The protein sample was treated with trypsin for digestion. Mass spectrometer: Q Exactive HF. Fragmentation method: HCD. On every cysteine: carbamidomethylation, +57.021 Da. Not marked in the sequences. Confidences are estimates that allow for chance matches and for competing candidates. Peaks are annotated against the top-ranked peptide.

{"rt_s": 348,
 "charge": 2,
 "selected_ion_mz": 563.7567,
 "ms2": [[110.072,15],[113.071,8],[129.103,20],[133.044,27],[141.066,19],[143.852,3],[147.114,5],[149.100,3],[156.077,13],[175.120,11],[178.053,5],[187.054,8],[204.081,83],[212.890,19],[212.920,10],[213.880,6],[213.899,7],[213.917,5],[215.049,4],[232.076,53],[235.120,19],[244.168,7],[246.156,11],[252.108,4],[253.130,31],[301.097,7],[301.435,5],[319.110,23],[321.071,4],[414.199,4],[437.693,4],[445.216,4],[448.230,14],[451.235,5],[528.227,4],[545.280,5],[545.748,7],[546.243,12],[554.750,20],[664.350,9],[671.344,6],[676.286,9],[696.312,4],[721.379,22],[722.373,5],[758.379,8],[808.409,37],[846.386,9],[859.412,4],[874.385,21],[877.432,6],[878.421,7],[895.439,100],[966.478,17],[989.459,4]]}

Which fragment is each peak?
156.077 y1 +H | 253.130 y2 +P | 451.235 y4 +PT | 664.350 y6 +GR | 721.379 y7 +G | 808.409 y8 +S | 895.439 y9 +S | 448.230 y9++ | 966.478 y10 +A | 232.076 b2 +CA | 319.110 b3 +S | 676.286 b7 | 874.385 b9 +PT | 437.693 b9++ | 235.120 y2-H2O | 877.432 y9-H2O | 878.421 y9-NH3 | 301.097 b3-H2O | 133.044 a1 | 204.081 a2 | 846.386 a9 | 554.750 precursor-H2O++ | 110.072 imm H

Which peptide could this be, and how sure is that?
- CASSGGRPTPH: 99%